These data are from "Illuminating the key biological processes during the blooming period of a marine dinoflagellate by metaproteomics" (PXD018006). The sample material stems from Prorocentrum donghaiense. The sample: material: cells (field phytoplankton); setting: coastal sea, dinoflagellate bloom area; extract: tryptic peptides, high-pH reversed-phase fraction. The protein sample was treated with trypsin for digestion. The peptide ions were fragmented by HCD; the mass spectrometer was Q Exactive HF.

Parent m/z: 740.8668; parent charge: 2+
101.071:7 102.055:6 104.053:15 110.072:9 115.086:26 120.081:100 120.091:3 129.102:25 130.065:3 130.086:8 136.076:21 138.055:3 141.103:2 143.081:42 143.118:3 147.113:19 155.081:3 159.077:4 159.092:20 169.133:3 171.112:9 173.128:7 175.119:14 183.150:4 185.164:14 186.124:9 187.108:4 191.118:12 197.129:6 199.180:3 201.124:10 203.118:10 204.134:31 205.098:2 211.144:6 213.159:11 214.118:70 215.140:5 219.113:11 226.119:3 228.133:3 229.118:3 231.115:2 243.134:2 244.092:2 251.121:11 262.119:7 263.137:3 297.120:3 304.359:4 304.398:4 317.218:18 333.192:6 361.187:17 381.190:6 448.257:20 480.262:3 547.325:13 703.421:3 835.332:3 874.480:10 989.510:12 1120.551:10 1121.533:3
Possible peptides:
- [Carbamyl]-VAFMDGNGVVMLGK: 0.90
Modified residues: carbamylation on the N-terminus | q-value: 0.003
Ions assigned: 104.053 is immonium M, 115.086 is a1, 120.081 is immonium F, 129.102 is y1-H2O, 130.086 is y1-NH3, 143.081 is b1, 143.118 is int. LG-CO, 147.113 is y1, 171.112 is int. LG, 186.124 is a2, 187.108 is y2-NH3, 191.118 is int. AF-CO, 204.134 is y2, 214.118 is b2, 219.113 is int. AF, 231.115 is int. VM, 317.218 is y3, 333.192 is a3, 361.187 is b3, 448.257 is y4, 547.325 is y5, 703.421 is y7, 835.332 is b8, 874.480 is y9, 989.510 is y10, 1120.551 is y11